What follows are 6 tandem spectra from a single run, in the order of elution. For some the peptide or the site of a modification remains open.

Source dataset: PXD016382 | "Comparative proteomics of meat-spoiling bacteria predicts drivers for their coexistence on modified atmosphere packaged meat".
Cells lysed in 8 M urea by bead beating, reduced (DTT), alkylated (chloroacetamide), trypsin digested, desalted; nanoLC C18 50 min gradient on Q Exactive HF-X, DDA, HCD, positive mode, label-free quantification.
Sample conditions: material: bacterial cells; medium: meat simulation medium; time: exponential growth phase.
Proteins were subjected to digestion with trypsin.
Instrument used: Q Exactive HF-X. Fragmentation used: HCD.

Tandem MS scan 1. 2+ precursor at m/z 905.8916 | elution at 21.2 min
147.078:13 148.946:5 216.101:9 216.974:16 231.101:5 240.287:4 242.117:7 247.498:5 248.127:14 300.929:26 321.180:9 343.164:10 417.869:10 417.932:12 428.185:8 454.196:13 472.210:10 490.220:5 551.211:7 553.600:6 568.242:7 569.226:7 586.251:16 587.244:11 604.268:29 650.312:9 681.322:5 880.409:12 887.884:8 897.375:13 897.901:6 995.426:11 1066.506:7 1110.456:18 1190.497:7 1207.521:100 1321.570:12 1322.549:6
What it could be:
#1 TGTTENPN(deam)DTENSQSSK (confidence 85%)
Calculated monoisotopic mass: 1809.7501 Da | Bonds covered: 7 of 16 | Measured neutral mass: 1809.769 Da | Residues whose order the peaks leave open: T1-E5, T10-E11, N12-Q14, S15-K17
Marked peaks: 321.180 [y3+], 650.312 [y6+], 880.409 [y8+], 995.426 [y9+], 1110.456 [y10+], 1207.521 [y11+], 1321.570 [y12+], 490.220 [b5+], 604.268 [b6+], 1190.497 [y11-NH3+], 242.117 [b3-H2O+], 343.164 [b4-H2O+], 472.210 [b5-H2O+], 586.251 [b6-H2O+], 587.244 [b6-NH3+], 897.375 [precursor-NH3++], 216.101 [int. SQ], 231.101 [int. TE]

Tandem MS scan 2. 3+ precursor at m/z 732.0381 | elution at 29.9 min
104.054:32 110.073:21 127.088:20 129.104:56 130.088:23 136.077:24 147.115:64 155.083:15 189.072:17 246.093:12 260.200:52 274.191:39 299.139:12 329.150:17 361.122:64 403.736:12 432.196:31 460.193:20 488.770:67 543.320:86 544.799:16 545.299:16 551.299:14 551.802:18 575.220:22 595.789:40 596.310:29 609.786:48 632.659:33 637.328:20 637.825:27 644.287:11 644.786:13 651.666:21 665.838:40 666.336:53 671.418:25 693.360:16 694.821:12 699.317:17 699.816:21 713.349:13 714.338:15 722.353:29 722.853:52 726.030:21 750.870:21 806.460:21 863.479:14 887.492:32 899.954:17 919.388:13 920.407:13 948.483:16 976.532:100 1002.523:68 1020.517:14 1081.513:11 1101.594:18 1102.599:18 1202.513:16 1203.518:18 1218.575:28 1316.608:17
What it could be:
#1 MGGDVDSEKPGEIKINYSPR as its M+2 isotope (confidence 65%)
Measured neutral mass: 2193.092 Da (M+2 peak)
Marked peaks: 1002.523 [y18++], 189.072 [b2+], 246.093 [b3+], 361.122 [b4+], 460.193 [b5+], 575.220 [b6+], 919.388 [b9+], 1202.513 [b12+], 722.353 [b14++], 1102.599 [y9-NH3+], 551.802 [y9-NH3++], 713.349 [b14-H2O++], 432.196 [a5+], 329.150 [int. GGDV], 104.054 [immonium M], 136.077 [immonium Y], 722.853 [b14++ 13C], 1203.518 [b12+ 13C]

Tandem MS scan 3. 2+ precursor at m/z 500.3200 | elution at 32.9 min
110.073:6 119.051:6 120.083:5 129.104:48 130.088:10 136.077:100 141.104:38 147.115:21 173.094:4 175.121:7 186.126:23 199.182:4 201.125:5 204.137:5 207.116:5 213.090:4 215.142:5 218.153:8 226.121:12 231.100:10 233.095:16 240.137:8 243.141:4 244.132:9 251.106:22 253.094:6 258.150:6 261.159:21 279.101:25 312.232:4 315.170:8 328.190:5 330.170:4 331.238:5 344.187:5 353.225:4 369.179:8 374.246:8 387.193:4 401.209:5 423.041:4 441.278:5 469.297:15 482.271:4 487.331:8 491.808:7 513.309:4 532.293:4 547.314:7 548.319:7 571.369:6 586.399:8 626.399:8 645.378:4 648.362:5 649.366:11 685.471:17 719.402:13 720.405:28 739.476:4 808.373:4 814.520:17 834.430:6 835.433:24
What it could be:
#1 K(cam)EVVLLNK (confidence 40%)
#2 (cam)-KEVVLLNK (confidence 35%)
Same sequence; the site is what is uncertain.
Measured neutral mass: 998.625 Da
Marked peaks (best match): 147.115 [y1+], 261.159 [y2+], 374.246 [y3+], 487.331 [y4+], 586.399 [y5+], 685.471 [y6+], 814.520 [y7+], 315.170 [b2+], 513.309 [b4+], 626.399 [b5+], 739.476 [b6+], 129.104 [y1-H2O+], 130.088 [y1-NH3+], 244.132 [y2-NH3+], 491.808 [precursor-NH3++]

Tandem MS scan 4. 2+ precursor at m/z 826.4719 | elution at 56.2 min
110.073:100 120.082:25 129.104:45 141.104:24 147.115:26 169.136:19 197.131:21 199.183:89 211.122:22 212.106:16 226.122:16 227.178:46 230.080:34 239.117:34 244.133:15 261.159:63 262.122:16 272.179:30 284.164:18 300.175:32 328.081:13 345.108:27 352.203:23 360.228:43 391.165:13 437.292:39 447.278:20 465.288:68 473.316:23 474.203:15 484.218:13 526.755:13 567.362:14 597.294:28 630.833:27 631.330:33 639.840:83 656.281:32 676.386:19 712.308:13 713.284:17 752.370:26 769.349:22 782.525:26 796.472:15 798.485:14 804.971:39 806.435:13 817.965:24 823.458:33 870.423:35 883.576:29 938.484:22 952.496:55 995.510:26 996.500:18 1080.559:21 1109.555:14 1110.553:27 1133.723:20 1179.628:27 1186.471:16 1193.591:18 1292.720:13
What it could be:
#1 (carb)-AFEQHLTPIVIVNK (confidence 80%)
Measured neutral mass: 1650.929 Da
Marked peaks: 147.115 [y1+], 261.159 [y2+], 360.228 [y3+], 473.316 [y4+], 782.525 [y7+], 883.576 [y8+], 1133.723 [y10+], 567.362 [y10++], 262.122 [b2+], 391.165 [b3+], 656.281 [b5+], 870.423 [b7+], 1080.559 [b9+], 1179.628 [b10+], 1292.720 [b11+], 129.104 [y1-H2O+], 244.133 [y2-NH3+], 817.965 [precursor-NH3++], 352.203 [int. HLT], 110.073 [immonium H], 120.082 [immonium F]

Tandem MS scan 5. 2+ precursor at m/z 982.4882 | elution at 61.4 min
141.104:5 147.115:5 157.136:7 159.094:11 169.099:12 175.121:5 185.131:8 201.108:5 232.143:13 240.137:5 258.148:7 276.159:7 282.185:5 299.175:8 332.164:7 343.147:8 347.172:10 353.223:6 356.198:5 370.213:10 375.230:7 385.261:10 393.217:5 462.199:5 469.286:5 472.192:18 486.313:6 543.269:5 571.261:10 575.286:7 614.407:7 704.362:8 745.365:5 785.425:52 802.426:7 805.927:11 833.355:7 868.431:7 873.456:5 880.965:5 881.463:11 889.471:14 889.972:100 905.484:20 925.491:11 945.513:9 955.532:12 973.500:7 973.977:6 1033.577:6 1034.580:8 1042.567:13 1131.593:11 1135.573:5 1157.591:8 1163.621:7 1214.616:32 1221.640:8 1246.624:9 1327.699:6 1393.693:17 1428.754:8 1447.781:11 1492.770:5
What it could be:
#1 PMNEVFDWSEDKTPLR (confidence 90%)
Calculated monoisotopic mass: 1962.9146 Da | Bonds covered: 11 of 15 | Measured neutral mass: 1962.962 Da | Residues whose order the peaks leave open: P1-M2, S9-D11, P14-L15
Marked peaks: 175.121 [y1+], 385.261 [y3+], 486.313 [y4+], 614.407 [y5+], 945.513 [y8+], 1131.593 [y9+], 1246.624 [y10+], 1393.693 [y11+], 1492.770 [y12+], 868.431 [y14++], 343.147 [b3+], 472.192 [b4+], 571.261 [b5+], 833.355 [b7+], 469.286 [y4-NH3+], 201.108 [a2+], 543.269 [a5+], 159.094 [immonium W]

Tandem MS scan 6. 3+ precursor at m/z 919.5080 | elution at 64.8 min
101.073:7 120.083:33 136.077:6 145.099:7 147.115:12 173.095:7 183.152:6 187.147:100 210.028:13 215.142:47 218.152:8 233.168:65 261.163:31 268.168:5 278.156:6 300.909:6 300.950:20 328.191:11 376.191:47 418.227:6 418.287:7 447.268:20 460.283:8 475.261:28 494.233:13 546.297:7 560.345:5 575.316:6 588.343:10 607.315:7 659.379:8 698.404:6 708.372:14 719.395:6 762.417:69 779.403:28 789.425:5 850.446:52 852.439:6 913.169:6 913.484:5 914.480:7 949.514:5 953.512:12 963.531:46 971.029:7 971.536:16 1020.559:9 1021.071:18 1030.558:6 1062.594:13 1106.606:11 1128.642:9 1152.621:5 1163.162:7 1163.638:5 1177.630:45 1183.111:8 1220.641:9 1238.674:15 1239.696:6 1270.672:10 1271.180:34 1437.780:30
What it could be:
#1 TLTDNGLVLLTDHGEIILNFDEIAK as its M+2 isotope (confidence 60%)
#2 TLTDN(deam)GLVLLTDHGEIILNFDEIAK as its M+1 isotope (confidence 30%)
Deamidation and a 13C precursor both add about 1 Da.
Measured neutral mass: 2755.502 Da (M+2 peak)
Marked peaks (best match): 147.115 [y1+], 218.152 [y2+], 460.283 [y4+], 575.316 [y5+], 949.514 [y8+], 475.261 [y8++], 1062.594 [y9+], 588.343 [y10++], 914.480 [y16++], 971.029 [y17++], 1020.559 [y18++], 1270.672 [y23++], 215.142 [b2+], 1238.674 [b12-H2O+], 187.147 [a2+], 913.169 [precursor-NH3+++], 120.083 [immonium F], 971.536 [y17++ 13C], 1271.180 [y23++ 13C]